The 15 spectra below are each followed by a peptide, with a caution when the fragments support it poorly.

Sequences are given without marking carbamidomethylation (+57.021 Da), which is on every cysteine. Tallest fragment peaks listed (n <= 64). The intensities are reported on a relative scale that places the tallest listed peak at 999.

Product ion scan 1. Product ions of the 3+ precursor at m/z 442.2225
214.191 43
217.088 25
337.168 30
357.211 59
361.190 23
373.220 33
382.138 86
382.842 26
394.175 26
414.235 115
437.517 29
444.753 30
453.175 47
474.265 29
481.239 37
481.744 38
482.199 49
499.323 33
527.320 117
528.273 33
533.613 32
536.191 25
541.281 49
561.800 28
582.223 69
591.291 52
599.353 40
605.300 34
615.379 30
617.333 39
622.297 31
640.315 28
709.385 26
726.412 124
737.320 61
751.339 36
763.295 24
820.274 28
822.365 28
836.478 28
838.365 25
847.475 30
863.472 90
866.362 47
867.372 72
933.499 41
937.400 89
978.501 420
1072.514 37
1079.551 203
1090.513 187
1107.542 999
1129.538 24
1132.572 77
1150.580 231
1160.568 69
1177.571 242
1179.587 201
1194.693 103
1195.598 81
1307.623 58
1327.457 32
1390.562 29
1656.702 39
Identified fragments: none made
Interpretation: unidentified
Observed mass: 1323.646 Da

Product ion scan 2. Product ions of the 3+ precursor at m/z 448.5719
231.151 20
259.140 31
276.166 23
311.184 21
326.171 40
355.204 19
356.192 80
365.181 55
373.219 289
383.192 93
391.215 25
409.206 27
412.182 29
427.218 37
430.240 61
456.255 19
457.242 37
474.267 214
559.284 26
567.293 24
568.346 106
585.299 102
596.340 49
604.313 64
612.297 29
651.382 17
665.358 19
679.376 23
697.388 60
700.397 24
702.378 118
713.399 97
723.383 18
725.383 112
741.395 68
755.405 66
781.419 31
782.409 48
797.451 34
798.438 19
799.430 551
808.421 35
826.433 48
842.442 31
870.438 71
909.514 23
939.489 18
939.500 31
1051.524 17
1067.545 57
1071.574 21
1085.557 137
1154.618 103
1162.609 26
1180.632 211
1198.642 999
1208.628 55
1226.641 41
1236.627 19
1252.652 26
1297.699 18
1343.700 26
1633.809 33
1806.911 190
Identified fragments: none made
Interpretation: unknown
Observed mass: 1342.694 Da

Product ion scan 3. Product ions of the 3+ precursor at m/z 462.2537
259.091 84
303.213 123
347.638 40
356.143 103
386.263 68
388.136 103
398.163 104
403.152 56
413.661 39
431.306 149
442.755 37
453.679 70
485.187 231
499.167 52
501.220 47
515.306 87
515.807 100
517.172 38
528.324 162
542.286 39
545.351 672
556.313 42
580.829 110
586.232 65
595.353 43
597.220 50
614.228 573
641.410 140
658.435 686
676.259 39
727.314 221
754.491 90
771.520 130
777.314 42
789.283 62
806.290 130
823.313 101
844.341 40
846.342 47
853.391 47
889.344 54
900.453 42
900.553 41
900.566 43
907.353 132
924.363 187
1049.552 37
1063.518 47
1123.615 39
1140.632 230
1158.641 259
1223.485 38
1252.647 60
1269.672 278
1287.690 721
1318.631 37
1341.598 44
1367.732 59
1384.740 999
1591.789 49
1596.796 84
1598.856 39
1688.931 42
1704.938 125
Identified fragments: none made
Interpretation: unknown
Observed mass: 1383.739 Da

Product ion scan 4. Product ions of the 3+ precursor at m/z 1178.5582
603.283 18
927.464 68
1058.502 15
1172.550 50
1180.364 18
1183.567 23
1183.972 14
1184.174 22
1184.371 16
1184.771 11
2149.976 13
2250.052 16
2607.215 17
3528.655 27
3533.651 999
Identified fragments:
ion	m/z
y17^2	927.464
y21^2	1172.550
b19	2149.976
precursor	3533.651
Interpretation: EAYHAVVLSYGAEDHRALEIPGEELPGVCSAR with a calcium ion in place of two protons (+37.947 Da); the site is not settled, probability 30%
Observed mass: 3532.653 Da

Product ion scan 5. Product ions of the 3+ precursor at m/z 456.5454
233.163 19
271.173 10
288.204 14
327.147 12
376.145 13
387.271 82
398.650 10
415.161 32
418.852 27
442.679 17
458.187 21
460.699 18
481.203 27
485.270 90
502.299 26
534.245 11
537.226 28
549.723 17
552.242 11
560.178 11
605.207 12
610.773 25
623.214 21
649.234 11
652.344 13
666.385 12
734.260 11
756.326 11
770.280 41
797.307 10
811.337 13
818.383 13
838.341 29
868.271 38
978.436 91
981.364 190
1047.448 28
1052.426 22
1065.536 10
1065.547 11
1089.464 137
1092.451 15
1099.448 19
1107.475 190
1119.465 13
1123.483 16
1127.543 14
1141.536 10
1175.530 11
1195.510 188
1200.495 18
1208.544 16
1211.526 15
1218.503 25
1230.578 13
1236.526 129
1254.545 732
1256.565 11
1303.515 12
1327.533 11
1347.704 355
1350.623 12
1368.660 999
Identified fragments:
ion	m/z
y2	288.204
y3	387.271
y4	502.299
y9	1107.475
y10	1254.545
y10^3	418.852
b8	981.364
y2-NH3	271.173
y4-NH3	485.270
y9-H2O	1089.464
y10-H2O	1236.526
a2	233.163
Interpretation: LFEFAGYDVLR with a calcium ion in place of two protons (+37.947 Da); the site is not settled, probability 90%
Taxon: Homo sapiens; Observed mass: 1366.614 Da

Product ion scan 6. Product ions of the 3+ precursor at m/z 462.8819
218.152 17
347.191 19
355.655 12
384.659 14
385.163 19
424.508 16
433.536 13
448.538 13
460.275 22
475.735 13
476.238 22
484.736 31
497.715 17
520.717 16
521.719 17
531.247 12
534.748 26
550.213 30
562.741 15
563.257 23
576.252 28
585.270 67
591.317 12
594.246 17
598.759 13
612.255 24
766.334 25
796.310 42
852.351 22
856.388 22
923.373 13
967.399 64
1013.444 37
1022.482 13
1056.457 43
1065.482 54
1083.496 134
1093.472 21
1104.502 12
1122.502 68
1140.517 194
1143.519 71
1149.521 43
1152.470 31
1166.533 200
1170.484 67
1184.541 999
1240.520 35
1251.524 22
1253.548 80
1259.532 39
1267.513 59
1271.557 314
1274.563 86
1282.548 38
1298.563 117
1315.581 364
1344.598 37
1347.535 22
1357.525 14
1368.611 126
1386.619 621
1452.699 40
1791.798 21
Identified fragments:
ion	m/z
y2	218.152
y3	347.191
y4	460.275
y5	591.317
y9	1083.496
y10	1184.541
y11	1315.581
b7	796.310
b11	1240.520
y9-H2O	1065.482
y10-H2O	1166.533
y11-NH3	1298.563
b10-NH3	1152.470
precursor	1386.619
Interpretation: AMTDLQNMLEAK + a sodium ion in place of a proton (+21.982 Da) (site open), probability 90%
Taxon: Homo sapiens; Observed mass: 1385.624 Da

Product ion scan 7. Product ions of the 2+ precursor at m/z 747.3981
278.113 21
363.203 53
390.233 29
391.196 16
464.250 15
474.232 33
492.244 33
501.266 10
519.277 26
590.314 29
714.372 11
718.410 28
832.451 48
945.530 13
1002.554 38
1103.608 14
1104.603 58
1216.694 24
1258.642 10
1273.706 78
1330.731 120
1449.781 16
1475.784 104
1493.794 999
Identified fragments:
ion	m/z
y4	390.233
y5	519.277
y6	590.314
y7	718.410
y8	832.451
y9	945.530
y10	1002.554
y11	1103.608
y12	1216.694
y13	1273.706
y14	1330.731
b3	278.113
b4	391.196
b5	492.244
y5-H2O	501.266
b5-H2O	474.232
b13-H2O	1258.642
a4	363.203
a5	464.250
precursor	1493.794
Interpretation: YGGLTGLNKAETAAK, probability 99%
Modified residues: none; Monoisotopic mass: 1492.7886 Da; Matched intensity: 90%; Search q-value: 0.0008; Observed mass: 1492.782 Da; Order not shown by the fragments: T12-K15

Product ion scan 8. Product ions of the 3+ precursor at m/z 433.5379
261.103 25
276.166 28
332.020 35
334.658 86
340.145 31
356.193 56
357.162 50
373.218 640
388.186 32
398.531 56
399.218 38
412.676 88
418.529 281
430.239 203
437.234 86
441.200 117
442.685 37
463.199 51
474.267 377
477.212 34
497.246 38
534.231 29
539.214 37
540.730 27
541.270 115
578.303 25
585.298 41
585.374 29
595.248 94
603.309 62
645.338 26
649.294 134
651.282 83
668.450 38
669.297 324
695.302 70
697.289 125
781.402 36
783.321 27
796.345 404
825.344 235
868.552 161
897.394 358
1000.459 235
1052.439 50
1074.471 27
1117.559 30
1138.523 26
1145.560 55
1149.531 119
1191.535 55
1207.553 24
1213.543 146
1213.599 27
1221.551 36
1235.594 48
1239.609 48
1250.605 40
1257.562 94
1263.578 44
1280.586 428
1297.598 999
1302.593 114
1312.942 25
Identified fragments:
ion	m/z
y2	276.166
y3	373.218
y4	474.267
y3-NH3	356.193
precursor	1297.598
Interpretation: CYPGFQATPTR picked at isotope +1, probability 35%
Observed mass: 1297.592 Da (M+1 peak)

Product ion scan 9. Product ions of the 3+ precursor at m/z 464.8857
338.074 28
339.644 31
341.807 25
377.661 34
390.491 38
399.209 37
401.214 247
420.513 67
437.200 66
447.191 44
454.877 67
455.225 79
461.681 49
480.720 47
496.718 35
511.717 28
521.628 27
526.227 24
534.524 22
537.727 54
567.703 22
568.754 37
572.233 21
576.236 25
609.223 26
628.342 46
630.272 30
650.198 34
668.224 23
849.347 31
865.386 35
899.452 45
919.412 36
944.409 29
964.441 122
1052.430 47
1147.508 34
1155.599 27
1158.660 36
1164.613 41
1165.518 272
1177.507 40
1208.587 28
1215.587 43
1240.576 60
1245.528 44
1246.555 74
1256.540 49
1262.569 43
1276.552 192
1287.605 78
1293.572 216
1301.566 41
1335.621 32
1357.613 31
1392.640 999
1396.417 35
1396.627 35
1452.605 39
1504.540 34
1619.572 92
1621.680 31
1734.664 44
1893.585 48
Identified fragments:
ion	m/z
y3	401.214
y6	628.342
y10	1052.430
y11	1165.518
y12	1293.572
y11-H2O	1147.508
y12-NH3	1276.552
precursor	1392.640
Interpretation: VQISPDSGGLPER, carrying a calcium ion in place of two protons (+37.947 Da) at an undetermined site, probability 40%
Observed mass: 1391.635 Da

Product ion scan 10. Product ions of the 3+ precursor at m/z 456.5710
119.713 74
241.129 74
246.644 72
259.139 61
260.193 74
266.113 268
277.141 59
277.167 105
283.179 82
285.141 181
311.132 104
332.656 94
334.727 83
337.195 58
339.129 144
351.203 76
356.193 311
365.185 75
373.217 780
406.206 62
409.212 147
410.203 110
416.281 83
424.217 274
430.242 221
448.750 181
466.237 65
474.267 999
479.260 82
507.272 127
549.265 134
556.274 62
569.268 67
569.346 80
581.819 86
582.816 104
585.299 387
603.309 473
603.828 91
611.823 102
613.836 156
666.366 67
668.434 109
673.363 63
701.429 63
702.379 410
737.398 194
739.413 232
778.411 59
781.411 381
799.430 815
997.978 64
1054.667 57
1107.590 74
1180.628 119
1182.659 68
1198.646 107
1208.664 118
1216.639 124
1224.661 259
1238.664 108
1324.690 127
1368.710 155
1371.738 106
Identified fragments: none made
Interpretation: no confident match
Observed mass: 1366.691 Da

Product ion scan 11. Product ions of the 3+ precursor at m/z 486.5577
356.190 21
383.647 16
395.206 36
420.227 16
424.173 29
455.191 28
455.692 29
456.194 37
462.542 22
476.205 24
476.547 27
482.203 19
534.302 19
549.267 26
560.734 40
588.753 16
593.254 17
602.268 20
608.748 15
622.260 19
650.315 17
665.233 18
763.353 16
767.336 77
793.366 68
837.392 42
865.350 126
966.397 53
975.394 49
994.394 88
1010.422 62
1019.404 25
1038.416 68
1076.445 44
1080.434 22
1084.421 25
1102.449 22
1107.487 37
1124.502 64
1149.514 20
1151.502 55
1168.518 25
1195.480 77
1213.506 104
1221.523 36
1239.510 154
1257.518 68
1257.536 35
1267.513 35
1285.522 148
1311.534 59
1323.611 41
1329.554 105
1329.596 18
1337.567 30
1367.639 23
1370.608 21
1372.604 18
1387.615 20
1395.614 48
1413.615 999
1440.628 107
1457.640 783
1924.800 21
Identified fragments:
ion	m/z
y3	420.227
y4	549.267
y8	1019.404
y9^2	560.734
y10	1257.536
y11	1370.608
b8^2	455.191
b9	1038.416
b10	1151.502
b11	1311.534
y9-H2O	1102.449
y10-H2O	1239.510
b5-H2O	534.302
a9	1010.422
precursor	1457.640
b8^2 M+1	455.692
Interpretation: SLHTLFGDELCK with a potassium ion in place of a proton (+37.956 Da) (unlocalised), probability 40%
Observed mass: 1456.651 Da

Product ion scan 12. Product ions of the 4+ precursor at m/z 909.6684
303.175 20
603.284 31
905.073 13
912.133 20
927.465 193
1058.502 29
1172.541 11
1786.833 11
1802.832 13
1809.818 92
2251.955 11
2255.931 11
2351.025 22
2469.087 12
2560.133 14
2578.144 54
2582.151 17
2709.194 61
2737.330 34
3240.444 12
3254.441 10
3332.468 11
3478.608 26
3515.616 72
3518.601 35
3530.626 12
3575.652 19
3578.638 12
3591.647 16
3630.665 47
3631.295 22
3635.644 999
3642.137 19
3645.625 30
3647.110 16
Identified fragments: none made
Interpretation: none found
Observed mass: 3634.644 Da

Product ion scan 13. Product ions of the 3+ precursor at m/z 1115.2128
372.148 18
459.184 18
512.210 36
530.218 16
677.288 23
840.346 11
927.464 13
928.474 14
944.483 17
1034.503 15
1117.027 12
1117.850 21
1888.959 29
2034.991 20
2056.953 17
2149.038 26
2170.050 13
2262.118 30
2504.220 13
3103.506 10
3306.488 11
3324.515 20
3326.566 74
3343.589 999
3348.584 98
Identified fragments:
ion	m/z
y16^2	944.483
y17	2034.991
y18	2149.038
y19	2262.118
y21	2504.220
b3	372.148
b4	459.184
b5	530.218
b6	677.288
b7	840.346
b5-H2O	512.210
precursor	3343.589
Interpretation: DQQSAFYEILNM[Oxidation]PNLNEEQRN[Deamidated]GFIQSLK, probability 50%; DQQSAFYEILNM[Oxidation]PN[Deamidated]LNEEQRNGFIQSLK, probability 10%; DQQSAFYEILNM[Oxidation]PNLN[Deamidated]EEQRNGFIQSLK, probability 10%; DQQSAFYEILNM[Oxidation]PNLNEEQ[Deamidated]RNGFIQSLK, probability 10%
Observed mass: 3342.617 Da

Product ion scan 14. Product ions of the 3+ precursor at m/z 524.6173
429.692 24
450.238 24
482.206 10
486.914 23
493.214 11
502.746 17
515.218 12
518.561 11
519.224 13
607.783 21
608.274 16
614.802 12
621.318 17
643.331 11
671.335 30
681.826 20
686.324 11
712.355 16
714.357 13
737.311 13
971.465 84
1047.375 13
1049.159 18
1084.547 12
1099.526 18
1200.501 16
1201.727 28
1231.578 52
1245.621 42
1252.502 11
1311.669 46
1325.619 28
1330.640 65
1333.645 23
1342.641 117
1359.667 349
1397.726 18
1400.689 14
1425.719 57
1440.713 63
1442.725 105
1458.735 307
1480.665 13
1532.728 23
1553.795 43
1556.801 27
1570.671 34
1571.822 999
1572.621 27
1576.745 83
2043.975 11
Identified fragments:
ion	m/z
y8^2	502.746
y10	1245.621
y11	1359.667
y12	1458.735
y12^3	486.914
b8	971.465
b9	1084.547
b11	1311.669
b12	1425.719
y6-NH3	737.311
y10-NH3^2	614.802
y11-NH3	1342.641
y11-H2O^2	671.335
y12-H2O	1440.713
a12	1397.726
precursor	1571.822
Interpretation: LVNLQHLDLLNNK with a potassium ion in place of a proton (+37.956 Da); the site is not settled, probability 90%
Taxon: Homo sapiens; Observed mass: 1570.830 Da

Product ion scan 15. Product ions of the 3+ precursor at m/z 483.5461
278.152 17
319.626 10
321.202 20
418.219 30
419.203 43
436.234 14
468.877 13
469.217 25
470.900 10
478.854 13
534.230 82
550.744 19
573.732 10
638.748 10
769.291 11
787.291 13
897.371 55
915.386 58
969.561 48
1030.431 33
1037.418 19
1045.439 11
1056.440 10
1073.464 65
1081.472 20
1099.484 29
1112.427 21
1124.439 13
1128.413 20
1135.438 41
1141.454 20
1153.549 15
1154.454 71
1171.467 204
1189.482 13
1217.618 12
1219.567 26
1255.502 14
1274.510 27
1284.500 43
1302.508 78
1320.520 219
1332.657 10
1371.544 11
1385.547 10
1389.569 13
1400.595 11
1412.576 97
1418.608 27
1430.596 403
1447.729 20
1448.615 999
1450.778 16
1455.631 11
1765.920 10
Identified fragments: none made
Interpretation: no reliable match
Observed mass: 1447.616 Da

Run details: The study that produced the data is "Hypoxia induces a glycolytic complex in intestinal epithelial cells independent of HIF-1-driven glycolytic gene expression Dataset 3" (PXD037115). The biological material was derived from Homo sapiens. The study asks how hypoxia promotes glycolysis beyond HIF-1-driven transcription of glycolytic enzymes. Rate-limiting glycolytic enzymes were immunoprecipitated from Caco-2 intestinal epithelial cells kept in normoxia or hypoxia (1% O2), and their interactomes were analysed by mass spectrometry. Cleavage enzyme: trypsin. The spectra were recorded on Q Exactive. Fragment peaks have been charge-reduced to 1+ wherever their charge could be determined.